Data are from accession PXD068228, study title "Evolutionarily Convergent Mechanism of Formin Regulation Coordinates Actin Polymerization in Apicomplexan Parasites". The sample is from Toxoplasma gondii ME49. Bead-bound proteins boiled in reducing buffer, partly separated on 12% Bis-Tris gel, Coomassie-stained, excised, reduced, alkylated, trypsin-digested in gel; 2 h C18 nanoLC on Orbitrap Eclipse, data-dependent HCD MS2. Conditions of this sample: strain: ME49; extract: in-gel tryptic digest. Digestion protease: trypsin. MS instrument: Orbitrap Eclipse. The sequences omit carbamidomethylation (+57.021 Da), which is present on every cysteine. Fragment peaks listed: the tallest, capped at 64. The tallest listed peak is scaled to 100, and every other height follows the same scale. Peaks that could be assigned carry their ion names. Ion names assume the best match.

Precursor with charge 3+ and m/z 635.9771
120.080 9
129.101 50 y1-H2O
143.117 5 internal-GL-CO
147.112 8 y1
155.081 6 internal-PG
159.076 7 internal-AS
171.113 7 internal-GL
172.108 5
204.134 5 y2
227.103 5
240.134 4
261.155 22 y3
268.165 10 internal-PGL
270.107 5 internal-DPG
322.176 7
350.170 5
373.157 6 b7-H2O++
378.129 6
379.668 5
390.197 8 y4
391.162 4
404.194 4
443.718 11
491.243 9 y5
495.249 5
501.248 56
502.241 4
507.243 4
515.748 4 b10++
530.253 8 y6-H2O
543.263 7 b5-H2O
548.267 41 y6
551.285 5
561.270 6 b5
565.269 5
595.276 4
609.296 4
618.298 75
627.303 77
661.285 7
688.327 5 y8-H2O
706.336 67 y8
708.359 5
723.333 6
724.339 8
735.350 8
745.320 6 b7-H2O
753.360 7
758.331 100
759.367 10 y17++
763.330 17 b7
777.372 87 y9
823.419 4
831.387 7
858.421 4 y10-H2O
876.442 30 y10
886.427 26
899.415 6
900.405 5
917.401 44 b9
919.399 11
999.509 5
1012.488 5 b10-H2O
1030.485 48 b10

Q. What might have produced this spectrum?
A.
  MKEATSDPGLVASAGTEGGK (confidence 99%)